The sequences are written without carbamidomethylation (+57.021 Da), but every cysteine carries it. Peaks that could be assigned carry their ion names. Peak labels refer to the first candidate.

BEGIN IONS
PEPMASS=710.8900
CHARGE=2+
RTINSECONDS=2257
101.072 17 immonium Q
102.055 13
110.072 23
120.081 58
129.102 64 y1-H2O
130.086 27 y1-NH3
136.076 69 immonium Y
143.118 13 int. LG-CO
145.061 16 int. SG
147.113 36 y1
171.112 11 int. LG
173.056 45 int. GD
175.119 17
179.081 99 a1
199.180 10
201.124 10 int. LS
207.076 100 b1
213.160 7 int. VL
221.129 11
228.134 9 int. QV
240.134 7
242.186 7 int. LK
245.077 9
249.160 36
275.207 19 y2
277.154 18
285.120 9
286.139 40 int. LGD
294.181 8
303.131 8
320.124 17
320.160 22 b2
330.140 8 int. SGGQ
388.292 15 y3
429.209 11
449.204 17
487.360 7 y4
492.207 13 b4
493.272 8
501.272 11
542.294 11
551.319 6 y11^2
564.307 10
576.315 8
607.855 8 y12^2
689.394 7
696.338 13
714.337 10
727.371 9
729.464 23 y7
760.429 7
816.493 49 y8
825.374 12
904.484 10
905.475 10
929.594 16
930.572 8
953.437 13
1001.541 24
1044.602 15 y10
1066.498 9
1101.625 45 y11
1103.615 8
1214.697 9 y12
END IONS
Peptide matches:
1. (carb)-YLGDLSGGQVLKK: 90%
Molecular formula: C63H105N17O20 | Matched intensity: 63% | From protein: Heme oxygenase 1 (HMOX1, P09601) | Observed mass: 1419.765 Da

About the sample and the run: The specimen is from Homo sapiens. Protease: trypsin. The fragmentation method was HCD.